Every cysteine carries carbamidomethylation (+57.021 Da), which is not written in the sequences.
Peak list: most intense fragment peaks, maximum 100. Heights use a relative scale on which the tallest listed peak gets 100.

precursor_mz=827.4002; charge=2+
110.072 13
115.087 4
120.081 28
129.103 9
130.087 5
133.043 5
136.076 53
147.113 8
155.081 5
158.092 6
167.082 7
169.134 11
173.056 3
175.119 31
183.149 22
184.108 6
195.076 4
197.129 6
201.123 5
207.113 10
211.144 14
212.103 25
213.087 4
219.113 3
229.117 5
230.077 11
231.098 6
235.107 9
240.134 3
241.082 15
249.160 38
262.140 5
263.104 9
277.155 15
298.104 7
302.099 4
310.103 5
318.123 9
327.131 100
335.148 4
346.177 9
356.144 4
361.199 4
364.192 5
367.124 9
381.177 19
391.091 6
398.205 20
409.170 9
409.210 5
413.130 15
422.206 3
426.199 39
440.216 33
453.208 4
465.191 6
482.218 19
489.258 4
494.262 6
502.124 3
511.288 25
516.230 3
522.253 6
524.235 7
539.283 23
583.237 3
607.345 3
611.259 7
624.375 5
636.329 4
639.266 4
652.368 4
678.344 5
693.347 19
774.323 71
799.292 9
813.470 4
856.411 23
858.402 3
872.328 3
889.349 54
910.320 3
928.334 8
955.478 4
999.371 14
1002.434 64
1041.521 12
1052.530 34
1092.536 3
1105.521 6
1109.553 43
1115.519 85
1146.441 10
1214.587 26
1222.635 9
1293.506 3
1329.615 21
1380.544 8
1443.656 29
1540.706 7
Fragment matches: F immonium at 120.08, C(cam) immonium at 133.04, Y immonium at 136.08, y1-NH3+ at 158.09, y1+ at 175.12, a2+ at 183.15, PN-CO internal at 184.11, ID-CO internal at 201.12, b2+ at 211.14, PN internal at 212.10, ID internal at 229.12, ND internal at 230.08, y2-NH3+ at 318.12, PND internal at 327.13, y2+ at 335.15, b4-H2O+ at 422.21, PNDV internal at 426.20, b4+ at 440.22, y3-NH3+ at 465.19, y3+ at 482.22, a5+ at 511.29, b5-NH3+ at 522.25, b5+ at 539.28, y4+ at 611.26, a6+ at 624.38, b6+ at 652.37, y5+ at 774.32, y6-NH3+ at 872.33, y6+ at 889.35, y7+ at 1002.43, y8+ at 1115.52, y9+ at 1214.59, y10+ at 1329.62, y11+ at 1443.66, y12+ at 1540.71
Best hit: LPNDVLIDYEFCR
Confidence: 99%
Could also be: -
Mods: only the fixed ones
Monoisotopic mass: 1652.7868 Da
Precursor error: -0.6 ppm
Bonds covered: 12 of 12
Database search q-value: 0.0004
Measured neutral mass: 1652.786 Da

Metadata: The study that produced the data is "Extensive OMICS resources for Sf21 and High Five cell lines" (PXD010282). Species listed for the study: Spodoptera frugiperda and Trichoplusia ni. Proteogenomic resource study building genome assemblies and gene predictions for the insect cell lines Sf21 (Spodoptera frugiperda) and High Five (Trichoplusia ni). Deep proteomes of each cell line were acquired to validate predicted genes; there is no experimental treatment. Protein digestion was performed with trypsin. Charge deconvolution was applied to those fragments whose charge was readable.